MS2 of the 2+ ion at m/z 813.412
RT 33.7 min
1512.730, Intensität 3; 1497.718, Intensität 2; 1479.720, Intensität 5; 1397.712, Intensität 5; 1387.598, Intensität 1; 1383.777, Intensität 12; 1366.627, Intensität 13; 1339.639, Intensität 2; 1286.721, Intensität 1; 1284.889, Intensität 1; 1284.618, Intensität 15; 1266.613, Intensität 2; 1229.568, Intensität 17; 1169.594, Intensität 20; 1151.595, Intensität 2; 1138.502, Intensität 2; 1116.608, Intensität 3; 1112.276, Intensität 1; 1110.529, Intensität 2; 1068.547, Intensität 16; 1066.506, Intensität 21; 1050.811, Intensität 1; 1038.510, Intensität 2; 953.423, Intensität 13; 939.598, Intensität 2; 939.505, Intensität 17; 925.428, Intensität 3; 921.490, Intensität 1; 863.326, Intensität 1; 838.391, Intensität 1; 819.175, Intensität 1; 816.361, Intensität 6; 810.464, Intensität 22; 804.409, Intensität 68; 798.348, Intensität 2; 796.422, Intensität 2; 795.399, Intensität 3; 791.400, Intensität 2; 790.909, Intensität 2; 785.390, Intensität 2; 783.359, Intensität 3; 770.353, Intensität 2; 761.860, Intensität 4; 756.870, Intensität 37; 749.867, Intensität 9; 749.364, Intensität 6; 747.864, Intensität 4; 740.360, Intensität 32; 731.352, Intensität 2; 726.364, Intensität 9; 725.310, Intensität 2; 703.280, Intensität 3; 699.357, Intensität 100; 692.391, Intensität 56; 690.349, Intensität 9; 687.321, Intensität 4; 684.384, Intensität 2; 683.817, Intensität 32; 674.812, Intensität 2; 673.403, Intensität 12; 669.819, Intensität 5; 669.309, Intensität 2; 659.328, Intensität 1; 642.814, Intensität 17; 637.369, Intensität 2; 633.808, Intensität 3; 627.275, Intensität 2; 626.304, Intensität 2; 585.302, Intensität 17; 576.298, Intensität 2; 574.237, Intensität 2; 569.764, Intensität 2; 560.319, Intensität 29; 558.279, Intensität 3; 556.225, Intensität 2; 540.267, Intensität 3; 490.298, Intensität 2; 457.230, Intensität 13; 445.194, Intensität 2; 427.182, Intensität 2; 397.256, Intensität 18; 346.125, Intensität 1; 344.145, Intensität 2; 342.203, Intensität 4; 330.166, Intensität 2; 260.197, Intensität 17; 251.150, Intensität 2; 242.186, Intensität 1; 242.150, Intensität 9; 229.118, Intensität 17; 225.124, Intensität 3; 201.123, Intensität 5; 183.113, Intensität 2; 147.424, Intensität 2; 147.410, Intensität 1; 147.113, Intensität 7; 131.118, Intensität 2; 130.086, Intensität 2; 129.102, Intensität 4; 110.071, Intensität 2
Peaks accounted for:
110.071,imm. H
129.102,y1-H2O
130.086,y1-NH3
147.113,y1
201.123,a2
229.118,b2
242.186,y2-H2O
251.150,int HI
260.197,y2
330.166,int LDT
342.203,b3
344.145,int DLD
346.125,int DTE
397.256,y3
445.194,int DLDT
457.230,b4
540.267,b5-H2O
558.279,b5
560.319,y4
576.298,y9-H2O²⁺
585.302,y9²⁺
633.808,y10-H2O²⁺
642.814,y10²⁺
659.328,a6
669.309,b6-H2O
673.403,y5
674.812,b11-H2O²⁺
683.817,b11²⁺
687.321,b6
690.349,y11-H2O²⁺
699.357,y11²⁺
731.352,b12-H2O²⁺
740.360,b12²⁺
747.864,y12-H2O²⁺
756.870,y12²⁺
798.348,b7-H2O
804.409,precursor-H2O²⁺
810.464,y6
816.361,b7
921.490,y7-H2O
925.428,a8
939.505,y7
953.423,b8
1038.510,a9
1066.506,b9
1068.547,y8
1151.595,y9-H2O
1169.594,y9
1229.568,b10
1266.613,y10-H2O
1284.618,y10
1366.627,b11
1397.712,y11
1479.720,b12
1512.730,y12
Peptide: IDLDTEEHIYHLK (prob. 99%)
Formula: C73H112N18O24
Bond coverage: 12 of 12
Residues whose order the peaks leave open: none

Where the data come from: Experimental condition: run type: standard. Fragment ions were generated by HCD. The peptides are synthetic standards.